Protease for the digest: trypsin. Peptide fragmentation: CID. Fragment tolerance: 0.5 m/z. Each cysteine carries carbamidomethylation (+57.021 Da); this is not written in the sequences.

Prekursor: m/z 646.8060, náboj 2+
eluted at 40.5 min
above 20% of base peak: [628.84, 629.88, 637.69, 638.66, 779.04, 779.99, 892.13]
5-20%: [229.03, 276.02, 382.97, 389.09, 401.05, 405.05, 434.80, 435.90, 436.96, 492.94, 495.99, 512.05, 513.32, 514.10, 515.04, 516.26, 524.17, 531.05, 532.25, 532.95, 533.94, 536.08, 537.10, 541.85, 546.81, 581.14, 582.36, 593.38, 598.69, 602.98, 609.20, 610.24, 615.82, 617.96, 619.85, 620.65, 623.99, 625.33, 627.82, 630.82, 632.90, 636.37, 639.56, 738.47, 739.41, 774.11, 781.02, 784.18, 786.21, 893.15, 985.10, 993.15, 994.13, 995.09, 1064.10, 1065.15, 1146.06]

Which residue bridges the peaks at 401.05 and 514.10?
The spacing comes out at 113.05. That corresponds to leucine or isoleucine (L/I), residue mass 113.08.

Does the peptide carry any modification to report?
No modification to report.

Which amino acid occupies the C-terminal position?
Lysine (K)

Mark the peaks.
y2 +EK = 276.02, y3 +E = 405.05, y4 +M = 536.08, y6 +QD = 779.04, y7 +L = 892.13, y8 +T = 993.15, y9 +A = 1064.10, b2 +LD = 229.03, b4 +AT = 401.05, b5 +L = 514.10, b10 = 1146.06, y5-H2O = 632.90, b4-H2O = 382.97, b5-H2O = 495.99, b6-H2O = 623.99, precursor-H2O^2 = 637.69, b5 M+1 = 515.04, y7 M+1 = 893.15

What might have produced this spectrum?
LDATLQDMEEK [0.99]